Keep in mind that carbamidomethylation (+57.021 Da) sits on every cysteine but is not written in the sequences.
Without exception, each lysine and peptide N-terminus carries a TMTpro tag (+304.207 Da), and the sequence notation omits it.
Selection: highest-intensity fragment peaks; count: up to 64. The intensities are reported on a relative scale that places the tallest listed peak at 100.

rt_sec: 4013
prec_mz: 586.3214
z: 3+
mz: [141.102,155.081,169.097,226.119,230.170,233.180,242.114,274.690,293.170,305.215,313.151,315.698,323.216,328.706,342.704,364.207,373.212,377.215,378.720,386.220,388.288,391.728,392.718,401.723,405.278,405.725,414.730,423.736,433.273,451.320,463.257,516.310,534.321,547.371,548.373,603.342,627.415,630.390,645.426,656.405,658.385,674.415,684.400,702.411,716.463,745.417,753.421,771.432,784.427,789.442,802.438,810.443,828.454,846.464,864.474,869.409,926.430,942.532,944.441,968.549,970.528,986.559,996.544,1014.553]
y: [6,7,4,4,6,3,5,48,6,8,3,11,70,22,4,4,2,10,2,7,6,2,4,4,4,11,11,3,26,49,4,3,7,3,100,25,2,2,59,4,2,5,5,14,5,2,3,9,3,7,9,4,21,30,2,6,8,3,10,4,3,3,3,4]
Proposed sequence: QTS(+79.97)VSGPAPPK
Probability: 95%
Modified residues: phosphorylation on S3
Elemental formula: C62[13C]14H128N15[15N]4O25P
Calculated monoisotopic mass: 1755.9417 Da
Intensity explained: 71%
Backbone bonds with an ion: 7 of 10
Organism: Homo sapiens
Precursor neutral mass: 1755.942 Da
Order not shown by the fragments: S3-G6
Peaks accounted for:
451.320 → y1
548.373 → y2
274.690 → y2++
645.426 → y3
323.216 → y3++
716.463 → y4
433.273 → b1
534.321 → b2
944.441 → b6
627.415 → y3-H2O
516.310 → b2-H2O
603.342 → b3-H3PO4
702.411 → b4-H3PO4
789.442 → b5-H3PO4
869.409 → b5-H2O
846.464 → b6-H3PO4
926.430 → b6-H2O
1014.553 → b8-H3PO4
405.278 → a1
141.102 → PA-CO internal
155.081 → GP internal
169.097 → PA internal
226.119 → GPA internal
242.114 → SGP internal
313.151 → SGPA internal
305.215 → whole tag

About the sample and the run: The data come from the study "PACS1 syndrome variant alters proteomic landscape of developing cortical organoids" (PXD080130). Taxon: Homo sapiens. The sample: material: cortical organoids. Protein digestion was performed with trypsin. Precursors were fragmented using HCD; instrument: Orbitrap Fusion Lumos.